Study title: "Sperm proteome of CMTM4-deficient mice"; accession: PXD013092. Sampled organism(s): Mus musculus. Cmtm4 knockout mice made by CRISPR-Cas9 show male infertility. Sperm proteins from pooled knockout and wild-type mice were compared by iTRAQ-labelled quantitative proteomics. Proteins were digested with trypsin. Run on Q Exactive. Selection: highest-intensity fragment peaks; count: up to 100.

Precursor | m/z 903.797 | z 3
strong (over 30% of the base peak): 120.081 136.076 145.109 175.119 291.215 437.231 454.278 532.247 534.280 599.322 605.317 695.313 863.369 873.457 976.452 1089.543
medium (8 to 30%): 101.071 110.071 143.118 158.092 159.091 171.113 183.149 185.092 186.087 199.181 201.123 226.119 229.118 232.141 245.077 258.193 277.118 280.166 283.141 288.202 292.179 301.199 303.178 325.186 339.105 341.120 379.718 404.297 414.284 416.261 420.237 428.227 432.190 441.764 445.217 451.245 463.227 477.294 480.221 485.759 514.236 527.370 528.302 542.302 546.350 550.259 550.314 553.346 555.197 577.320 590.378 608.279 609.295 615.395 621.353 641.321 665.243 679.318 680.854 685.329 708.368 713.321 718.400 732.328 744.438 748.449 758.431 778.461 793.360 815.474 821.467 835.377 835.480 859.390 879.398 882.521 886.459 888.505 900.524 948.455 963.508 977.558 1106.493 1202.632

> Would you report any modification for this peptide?
Yes, it carries an iTRAQ 4-plex tag on the N-terminus, an iTRAQ 4-plex tag on K2 and carbamidomethylation on C14.

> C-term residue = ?
R, arginine.

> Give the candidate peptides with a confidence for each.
{"[+144.1021]-EK[+144.1021]PDDPLNYFIGGC[+57.0215]AGGLTLGAR": "99%"}

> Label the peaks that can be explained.
120.081 (F immonium) | 136.076 (Y immonium) | 145.109 (whole tag) | 158.092 (y1-NH3) | 175.119 (y1) | 186.087 (AGG internal) | 303.178 (y3) | 325.186 (PLN internal) | 379.718 (b4++) | 416.261 (y4) | 428.227 (b5-H2O++) | 437.231 (b5++) | 485.759 (b6++) | 542.302 (b7++) | 546.350 (b2) | 599.322 (b8++) | 680.854 (b9++) | 744.438 (y8) | 758.431 (b4) | 815.474 (y9) | 873.457 (b5) | 1089.543 (y12) | 1202.632 (y13)

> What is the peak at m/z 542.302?
The peak at m/z 542.302 is b7++: the first 7 residues (EKPDDPL), charge 2+.

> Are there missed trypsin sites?
Missed cleavages: none.

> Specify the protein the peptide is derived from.
NADH dehydrogenase [ubiquinone] 1 alpha subcomplex subunit 11 (Ndufa11, Q9D8B4), residues 82 to 104.